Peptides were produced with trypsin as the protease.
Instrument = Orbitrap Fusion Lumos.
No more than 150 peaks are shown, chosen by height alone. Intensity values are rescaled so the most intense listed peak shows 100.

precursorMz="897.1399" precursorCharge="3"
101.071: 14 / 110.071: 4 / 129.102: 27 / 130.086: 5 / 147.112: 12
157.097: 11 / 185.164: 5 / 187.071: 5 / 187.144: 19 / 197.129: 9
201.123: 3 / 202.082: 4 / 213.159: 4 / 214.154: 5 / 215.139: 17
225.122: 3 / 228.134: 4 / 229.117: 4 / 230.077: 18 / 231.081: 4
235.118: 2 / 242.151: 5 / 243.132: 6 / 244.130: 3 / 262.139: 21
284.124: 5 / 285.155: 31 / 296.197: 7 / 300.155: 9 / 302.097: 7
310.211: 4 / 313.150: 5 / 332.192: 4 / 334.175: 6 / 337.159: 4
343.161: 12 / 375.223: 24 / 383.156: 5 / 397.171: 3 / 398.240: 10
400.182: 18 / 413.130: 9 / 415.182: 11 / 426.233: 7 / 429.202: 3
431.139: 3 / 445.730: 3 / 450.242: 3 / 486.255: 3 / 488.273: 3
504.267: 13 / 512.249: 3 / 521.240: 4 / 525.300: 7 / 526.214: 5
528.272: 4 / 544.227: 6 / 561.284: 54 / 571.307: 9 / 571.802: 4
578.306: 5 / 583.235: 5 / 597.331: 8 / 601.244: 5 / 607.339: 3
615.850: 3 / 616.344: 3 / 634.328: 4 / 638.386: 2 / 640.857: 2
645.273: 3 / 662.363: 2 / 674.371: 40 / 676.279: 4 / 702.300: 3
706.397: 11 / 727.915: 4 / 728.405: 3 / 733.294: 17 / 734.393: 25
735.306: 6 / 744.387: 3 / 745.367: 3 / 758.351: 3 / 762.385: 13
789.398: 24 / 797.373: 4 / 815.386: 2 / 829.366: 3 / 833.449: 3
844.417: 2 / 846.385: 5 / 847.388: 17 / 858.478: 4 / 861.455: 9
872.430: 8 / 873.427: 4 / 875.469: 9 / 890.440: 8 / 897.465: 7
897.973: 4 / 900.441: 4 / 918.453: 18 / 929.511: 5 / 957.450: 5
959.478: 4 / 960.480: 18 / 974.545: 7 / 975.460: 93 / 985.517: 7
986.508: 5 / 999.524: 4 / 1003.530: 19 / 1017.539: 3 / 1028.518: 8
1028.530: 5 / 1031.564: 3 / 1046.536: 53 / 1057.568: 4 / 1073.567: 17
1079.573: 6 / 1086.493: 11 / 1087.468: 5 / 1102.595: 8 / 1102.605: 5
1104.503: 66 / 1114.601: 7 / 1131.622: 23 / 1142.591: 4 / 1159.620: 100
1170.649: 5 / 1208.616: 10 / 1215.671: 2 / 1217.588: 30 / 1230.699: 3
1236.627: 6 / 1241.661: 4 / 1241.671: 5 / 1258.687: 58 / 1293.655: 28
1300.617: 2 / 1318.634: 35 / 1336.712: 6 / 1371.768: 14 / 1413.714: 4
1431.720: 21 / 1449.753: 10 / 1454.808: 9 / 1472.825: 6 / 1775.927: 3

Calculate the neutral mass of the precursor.
2688.398 Da, found by subtracting 1.00728 from the m/z and multiplying the difference by 3.

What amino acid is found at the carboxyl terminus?
Lysine [K].

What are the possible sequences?
1. GVQIQAHPSQLVLTLEGEDLGELDK: 99%

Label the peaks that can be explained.
101.071: imm(Q); 110.071: imm(H); 129.102: a2; 130.086: y1-NH3; 147.112: y1; 157.097: b2; 185.164: internal-LV-CO; 187.071: internal-EG; 187.144: internal-LT-CO; 197.129: internal-LT-H2O; 201.123: internal-DL-CO; 213.159: internal-LV; 214.154: internal-QI-CO; 215.139: internal-LT; 225.122: internal-LE-H2O; 228.134: internal-VQ; 229.117: internal-DL; 235.118: internal-HP; 242.151: internal-QI; 243.132: internal-LE; 244.130: y2-H2O; 262.139: y2; 285.155: b3; 300.155: internal-LEG; 302.097: internal-GED; 313.150: internal-PSQ; 337.159: internal-QAH; 375.223: y3; 398.240: b4; 415.182: internal-GEDL; 426.233: internal-PSQL; 431.139: internal-EGED; 450.242: internal-IQAH; 486.255: y4-H2O; 504.267: y4; 525.300: internal-PSQLV; 561.284: y5; 571.307: b11-H2O 2+; 597.331: b6; 638.386: internal-PSQLVL; 674.371: y6; 706.397: a7; 727.915: b14-H2O 2+; 728.405: b14-NH3 2+; 734.393: b7; 789.398: y7; 957.450: y9-H2O; 975.460: y9; 999.524: b19-H2O 2+; 1028.530: b10-H2O; 1046.536: b10; 1086.493: y10-H2O; 1087.468: y10-NH3; 1104.503: y10; 1131.622: a11; 1142.591: b11-NH3; 1159.620: b11; 1217.588: y11; 1230.699: a12; 1241.661: b12-NH3; 1258.687: b12; 1300.617: y12-H2O; 1318.634: y12; 1371.768: b13; 1413.714: y13-H2O; 1431.720: y13; 1454.808: b14-H2O; 1472.825: b14

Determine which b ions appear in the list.
b2, b3, b4, b6, b7, b10, b11, b12, b13 and b14.